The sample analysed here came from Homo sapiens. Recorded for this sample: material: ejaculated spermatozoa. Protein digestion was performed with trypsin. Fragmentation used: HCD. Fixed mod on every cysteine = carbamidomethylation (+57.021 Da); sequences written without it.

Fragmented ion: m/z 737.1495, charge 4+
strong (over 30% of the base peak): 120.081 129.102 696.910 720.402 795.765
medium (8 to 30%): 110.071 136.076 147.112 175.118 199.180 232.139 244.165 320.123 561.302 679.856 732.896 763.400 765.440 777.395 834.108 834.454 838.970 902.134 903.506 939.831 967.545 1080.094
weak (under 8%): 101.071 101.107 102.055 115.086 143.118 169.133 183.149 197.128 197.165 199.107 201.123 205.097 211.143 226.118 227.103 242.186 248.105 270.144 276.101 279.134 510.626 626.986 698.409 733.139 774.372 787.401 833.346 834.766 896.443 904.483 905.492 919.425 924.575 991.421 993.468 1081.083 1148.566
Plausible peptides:
- KIGFDPEPQEKFHPVFKPPRPLEGR (confidence 99%)
Modifications: none
Elemental formula: C138H209N37O35
Mass error: -0.8 ppm
Intensity explained: 62%
Protein: Sperm-associated microtubule inner protein 4 (SPMIP4, Q8N865)
Position in protein: 310-334
Measured neutral mass: 2944.569 Da
Order not shown by the fragments: G3-F4, P6-E7, P8-Q9, E10-K11, P14-E23
Peak identities:
m/z 101.071: Imm-Q
m/z 101.107: a1
m/z 102.055: Imm-E
m/z 110.071: Imm-H
m/z 120.081: Imm-F
m/z 169.133: internal-PV-CO
m/z 175.118: y1
m/z 183.149: internal-PL-CO
m/z 197.128: internal-PV
m/z 199.107: internal-PE-CO
m/z 205.097: internal-GF
m/z 211.143: internal-PL
m/z 226.118: internal-PQ
m/z 227.103: internal-PE
m/z 232.139: y2
m/z 242.186: b2
m/z 320.123: internal-GFD
m/z 510.626: y13³⁺
m/z 561.302: b5
m/z 696.910: y12²⁺
m/z 720.402: y18³⁺
m/z 732.896: precursor-NH3⁴⁺
m/z 765.440: y13²⁺
m/z 777.395: b13²⁺
m/z 787.401: b7
m/z 795.765: y20³⁺
m/z 834.108: y21³⁺
m/z 838.970: y14²⁺
m/z 902.134: y23³⁺
m/z 903.506: y8-H2O
m/z 905.492: b23³⁺
m/z 939.831: y24³⁺
m/z 967.545: y16²⁺
m/z 1080.094: y18²⁺